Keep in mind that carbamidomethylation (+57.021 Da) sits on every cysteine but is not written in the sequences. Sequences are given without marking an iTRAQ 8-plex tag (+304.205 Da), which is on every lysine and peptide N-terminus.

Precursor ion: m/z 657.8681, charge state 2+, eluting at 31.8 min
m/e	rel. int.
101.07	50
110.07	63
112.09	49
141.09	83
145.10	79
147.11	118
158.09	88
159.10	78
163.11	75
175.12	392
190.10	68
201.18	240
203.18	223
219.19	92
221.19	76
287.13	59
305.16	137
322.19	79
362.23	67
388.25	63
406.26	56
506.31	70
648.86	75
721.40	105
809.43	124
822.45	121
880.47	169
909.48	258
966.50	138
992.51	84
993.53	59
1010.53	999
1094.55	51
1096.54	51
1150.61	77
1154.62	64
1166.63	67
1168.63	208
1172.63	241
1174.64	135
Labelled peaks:
y1	175.12
y2	322.19
y4	506.31
y6	721.40
y7	822.45
y8	909.48
b1	406.26
b5	809.43
b6	880.47
b7	993.53
y1-17	158.09
y2-17	305.16
prec-18(2+)	648.86
internal-SQA	287.13
Q immonium	101.07
R-17 immonium	112.09
Proposed peptide: TSTSQAIFR [99%]
Mods: only the fixed ones
Elemental formula: C50[13C]7H95N16[15N]O18
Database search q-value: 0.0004
Stretches of unproven order: S4-Q5

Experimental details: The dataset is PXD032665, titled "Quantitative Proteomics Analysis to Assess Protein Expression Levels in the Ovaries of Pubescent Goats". The sample was sourced from Capra hircus. Recorded for this sample: strain: Anhui white goat; material: ovary; itraq mix: prepubertal and pubertal ovaries. Cleavage enzyme: trypsin. Data were collected on Q Exactive HF.